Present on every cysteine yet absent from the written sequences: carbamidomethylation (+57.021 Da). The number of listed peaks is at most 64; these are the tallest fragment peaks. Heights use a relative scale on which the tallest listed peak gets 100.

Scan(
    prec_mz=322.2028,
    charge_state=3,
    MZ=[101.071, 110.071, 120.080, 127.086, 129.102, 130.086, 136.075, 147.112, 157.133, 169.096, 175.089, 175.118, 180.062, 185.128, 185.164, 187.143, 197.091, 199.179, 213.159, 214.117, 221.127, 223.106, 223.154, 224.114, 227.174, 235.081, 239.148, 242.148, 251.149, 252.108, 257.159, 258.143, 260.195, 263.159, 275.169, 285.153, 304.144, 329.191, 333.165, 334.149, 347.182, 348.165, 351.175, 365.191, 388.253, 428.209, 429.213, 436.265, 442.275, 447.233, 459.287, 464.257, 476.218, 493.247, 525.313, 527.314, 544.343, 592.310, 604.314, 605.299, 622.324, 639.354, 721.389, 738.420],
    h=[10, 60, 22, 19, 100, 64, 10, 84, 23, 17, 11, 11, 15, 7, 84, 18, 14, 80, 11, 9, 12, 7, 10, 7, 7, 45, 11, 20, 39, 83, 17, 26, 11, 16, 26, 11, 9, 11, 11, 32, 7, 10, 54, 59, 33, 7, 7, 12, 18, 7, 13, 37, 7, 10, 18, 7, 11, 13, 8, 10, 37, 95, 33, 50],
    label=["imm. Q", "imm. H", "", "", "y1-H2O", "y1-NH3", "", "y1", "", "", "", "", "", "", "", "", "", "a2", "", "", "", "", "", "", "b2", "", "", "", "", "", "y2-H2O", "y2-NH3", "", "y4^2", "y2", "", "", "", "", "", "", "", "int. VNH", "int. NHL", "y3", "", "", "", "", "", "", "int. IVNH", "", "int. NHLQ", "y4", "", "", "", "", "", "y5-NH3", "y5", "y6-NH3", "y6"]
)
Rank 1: IIVNHLQK (prob. 0.99)
Modified residues: none
Error: +0.0 ppm
Intensity explained: 56%
Cleavages seen: 6 of 7
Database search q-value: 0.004
Order not fixed by the main ion series: none

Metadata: Derived from Saccharomycopsis capsularis. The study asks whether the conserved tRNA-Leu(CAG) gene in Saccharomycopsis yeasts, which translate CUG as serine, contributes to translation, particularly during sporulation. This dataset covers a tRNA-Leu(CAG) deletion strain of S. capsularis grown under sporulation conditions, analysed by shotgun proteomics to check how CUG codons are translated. The sample: strain: NRRL Y-17639; genotype: tRNA-Leu(CAG) deletion; material: cells; treatment: sporulation condition; medium: YM agar; time: 24 days at 25 °C. Enzyme: trypsin. Tandem mass spectra were obtained on Q Exactive. Multiply charged fragments may be listed at their singly charged m/z, since the data were charge-deconvoluted.